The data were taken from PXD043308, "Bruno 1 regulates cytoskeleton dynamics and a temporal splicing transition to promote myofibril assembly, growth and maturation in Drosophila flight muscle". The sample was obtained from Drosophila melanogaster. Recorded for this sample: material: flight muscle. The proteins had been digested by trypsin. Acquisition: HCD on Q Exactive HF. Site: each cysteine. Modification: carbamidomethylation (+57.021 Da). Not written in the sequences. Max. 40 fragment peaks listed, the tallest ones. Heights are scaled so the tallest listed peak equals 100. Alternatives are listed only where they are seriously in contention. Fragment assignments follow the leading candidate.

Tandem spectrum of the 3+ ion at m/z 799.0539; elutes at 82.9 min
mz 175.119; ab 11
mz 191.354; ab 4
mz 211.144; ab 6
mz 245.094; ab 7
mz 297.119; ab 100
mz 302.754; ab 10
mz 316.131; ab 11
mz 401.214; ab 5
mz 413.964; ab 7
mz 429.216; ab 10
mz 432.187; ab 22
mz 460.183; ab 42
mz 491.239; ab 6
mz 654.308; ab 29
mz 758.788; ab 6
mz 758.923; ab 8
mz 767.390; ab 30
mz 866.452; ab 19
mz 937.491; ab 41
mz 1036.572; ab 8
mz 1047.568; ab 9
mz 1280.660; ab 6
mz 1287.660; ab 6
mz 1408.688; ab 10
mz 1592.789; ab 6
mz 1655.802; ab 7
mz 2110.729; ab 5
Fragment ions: 175.119 = y1 +R | 491.239 = y4 +CGV | 654.308 = y5 +Y | 767.390 = y6 +I | 866.452 = y7 +V | 937.491 = y8 +A | 1408.688 = y12 | 297.119 = b3 +[Gln->pyro-Glu]-QGQ | 460.183 = b4 +Y | 432.187 = a4 | 245.094 = internal PM[Oxidation] | 316.131 = internal PM[Oxidation]A | 429.216 = internal PM[Oxidation]AI
Top hit: [Gln->pyro-Glu]-QGQYVPM[Oxidation]AIEDQVAVIYCGVR
Confidence: confident, 99%
Other contenders: none found
Monoisotopic mass: 2394.1348 Da
Share of listed intensity explained: 79%
Backbone bonds with an ion: 9 of 20
Measured neutral mass: 2394.140 Da
Stretches of unproven order: Q1-Q3, V5-I9, E10-V13, C18-V20